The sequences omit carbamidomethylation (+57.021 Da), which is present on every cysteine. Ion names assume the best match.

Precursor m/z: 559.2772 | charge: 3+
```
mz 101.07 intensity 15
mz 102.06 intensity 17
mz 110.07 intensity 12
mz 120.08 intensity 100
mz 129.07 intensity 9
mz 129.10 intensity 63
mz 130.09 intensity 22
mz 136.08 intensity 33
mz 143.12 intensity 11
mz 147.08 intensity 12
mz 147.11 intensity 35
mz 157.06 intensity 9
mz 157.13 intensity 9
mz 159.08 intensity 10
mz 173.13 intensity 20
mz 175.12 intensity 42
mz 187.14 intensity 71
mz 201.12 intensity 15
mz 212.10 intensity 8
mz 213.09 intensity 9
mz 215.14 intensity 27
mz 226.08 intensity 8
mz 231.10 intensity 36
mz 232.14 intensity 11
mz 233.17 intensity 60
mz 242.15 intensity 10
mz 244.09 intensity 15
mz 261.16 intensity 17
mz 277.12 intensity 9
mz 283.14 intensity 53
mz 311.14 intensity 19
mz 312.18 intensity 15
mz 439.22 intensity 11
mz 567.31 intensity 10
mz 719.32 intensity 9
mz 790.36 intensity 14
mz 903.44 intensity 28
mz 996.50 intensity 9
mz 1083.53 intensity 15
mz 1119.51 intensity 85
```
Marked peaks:
102.06 immonium E
120.08 immonium F
129.10 y1-H2O
130.09 y1-NH3
136.08 immonium Y
147.11 y1
233.17 a2
261.16 b2
439.22 y3
567.31 y4
996.50 y8
1083.53 y9
Rank 1: LFSSSASSNEVKYEK
Confidence: 0.90
Mods: none | Chemical formula: C73H114N18O27 | Theoretical neutral mass: 1674.8101 Da | Share of listed intensity explained: 40% | Bonds covered: 6 of 14 | Protein match: Uncharacterized protein KIAA1671 (KIAA1671, Q9BY89) | Residues the ladder does not order: L1-F2, S3-A6, S8-V11, Y13-E14

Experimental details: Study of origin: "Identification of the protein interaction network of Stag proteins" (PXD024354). Sample origin: Homo sapiens. Sample conditions: strain: HCT116 RAD21-mAID-mClover OsTIR1; material: chromatin-bound protein immunoprecipitate. Proteolytic enzyme: trypsin. Which instrument? Q Exactive. Where isotope peaks gave a fragment's charge, it was converted to its singly charged m/z.